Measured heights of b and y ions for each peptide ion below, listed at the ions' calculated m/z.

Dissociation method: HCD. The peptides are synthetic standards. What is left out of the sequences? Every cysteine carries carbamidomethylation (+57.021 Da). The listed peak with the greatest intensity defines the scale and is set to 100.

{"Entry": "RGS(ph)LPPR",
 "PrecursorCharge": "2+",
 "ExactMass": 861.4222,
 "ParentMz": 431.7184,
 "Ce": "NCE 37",
 "masses": [175.119, 214.130, 272.172, 369.224, 482.309],
 "heights": [100, 18, 18, 48, 18],
 "ann": ["y1+", "b2+", "y2+", "y3+", "y4+"]}

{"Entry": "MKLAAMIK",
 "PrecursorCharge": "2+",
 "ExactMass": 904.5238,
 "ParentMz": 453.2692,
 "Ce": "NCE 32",
 "masses": [147.113, 260.143, 260.197, 373.227, 387.749, 391.237, 444.264, 462.274, 515.301, 533.312, 646.396, 759.426, 774.491],
 "heights": [23, 20, 22, 14, 23, 11, 3, 15, 8, 37, 100, 2, 24],
 "ann": ["y1+", "b2+", "y2+", "b3+", "y7++", "y3+", "b4+", "y4+", "b5+", "y5+", "y6+", "b7+", "y7+"]}

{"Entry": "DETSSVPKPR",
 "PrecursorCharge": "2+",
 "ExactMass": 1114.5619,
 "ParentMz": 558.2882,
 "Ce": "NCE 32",
 "masses": [175.119, 245.077, 272.172, 298.698, 342.214, 346.124, 385.730, 400.267, 433.157, 436.253, 497.319, 500.775, 520.189, 596.388, 619.257, 683.420, 770.452, 871.500],
 "heights": [6, 34, 12, 2, 3, 13, 9, 3, 2, 30, 100, 6, 3, 21, 2, 32, 32, 24],
 "ann": ["y1+", "b2+", "y2+", "y5++", "y6++", "b3+", "y7++", "y3+", "b4+", "y8++", "y4+", "y9++", "b5+", "y5+", "b6+", "y6+", "y7+", "y8+"]}

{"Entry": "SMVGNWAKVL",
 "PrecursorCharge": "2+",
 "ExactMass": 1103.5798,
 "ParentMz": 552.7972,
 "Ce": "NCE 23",
 "masses": [132.102, 219.080, 231.170, 318.148, 359.265, 430.302, 437.716, 443.761, 487.250, 616.382, 746.329, 787.446, 874.424, 886.515, 973.492],
 "heights": [65, 93, 40, 21, 19, 18, 28, 32, 32, 15, 20, 100, 63, 85, 84],
 "ann": ["y1+", "b2+", "y2+", "b3+", "y3+", "y4+", "b8++", "y8++", "b9++", "y5+", "b7+", "y7+", "b8+", "y8+", "b9+"]}

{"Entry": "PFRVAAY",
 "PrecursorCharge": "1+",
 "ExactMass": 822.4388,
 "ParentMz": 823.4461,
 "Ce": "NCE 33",
 "masses": [182.081, 245.128, 401.230, 500.298, 571.335, 579.325, 642.372],
 "heights": [12, 27, 100, 29, 32, 25, 62],
 "ann": ["y1+", "b2+", "b3+", "b4+", "b5+", "y5+", "b6+"]}

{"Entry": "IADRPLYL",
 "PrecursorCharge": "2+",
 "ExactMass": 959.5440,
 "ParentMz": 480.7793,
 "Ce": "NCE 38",
 "masses": [132.102, 185.128, 228.632, 277.158, 295.165, 456.257, 505.302, 553.309, 661.403, 666.393, 776.430, 829.457, 847.467],
 "heights": [21, 9, 2, 5, 12, 19, 7, 14, 21, 36, 40, 11, 100],
 "ann": ["y1+", "b2+", "b4++", "b5++", "y2+", "b4+", "y4+", "b5+", "y5+", "b6+", "y6+", "b7+", "y7+"]}

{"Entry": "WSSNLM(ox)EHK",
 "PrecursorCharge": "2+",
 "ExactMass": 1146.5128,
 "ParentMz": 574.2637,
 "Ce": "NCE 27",
 "masses": [147.113, 274.119, 284.172, 361.151, 413.214, 437.708, 481.224, 560.250, 673.334, 787.377, 874.409, 961.441, 1001.415],
 "heights": [14, 39, 18, 4, 11, 32, 32, 21, 11, 18, 100, 89, 7],
 "ann": ["y1+", "b2+", "y2+", "b3+", "y3+", "y7++", "y8++", "y4+", "y5+", "y6+", "y7+", "y8+", "b8+"]}

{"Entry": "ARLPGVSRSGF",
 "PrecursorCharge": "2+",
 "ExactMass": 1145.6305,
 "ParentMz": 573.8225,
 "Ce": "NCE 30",
 "masses": [166.086, 223.108, 228.146, 341.230, 403.711, 419.256, 460.253, 462.772, 491.283, 594.372, 709.363, 806.416, 919.500],
 "heights": [36, 14, 49, 32, 34, 29, 14, 10, 13, 14, 8, 100, 47],
 "ann": ["y1+", "y2+", "b2+", "b3+", "y8++", "b8++", "y9++", "b9++", "b10++", "b6+", "y7+", "y8+", "y9+"]}

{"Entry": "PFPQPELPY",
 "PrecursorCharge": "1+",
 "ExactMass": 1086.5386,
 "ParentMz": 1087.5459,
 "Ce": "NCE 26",
 "masses": [245.128, 279.134, 342.181, 392.218, 470.240, 567.293, 618.313, 696.335, 746.372, 809.419, 843.425, 906.472, 990.493],
 "heights": [4, 8, 2, 4, 33, 2, 45, 12, 1, 100, 67, 7, 7],
 "ann": ["b2+", "y2+", "b3+", "y3+", "b4+", "b5+", "y5+", "b6+", "y6+", "b7+", "y7+", "b8+", "y8+"]}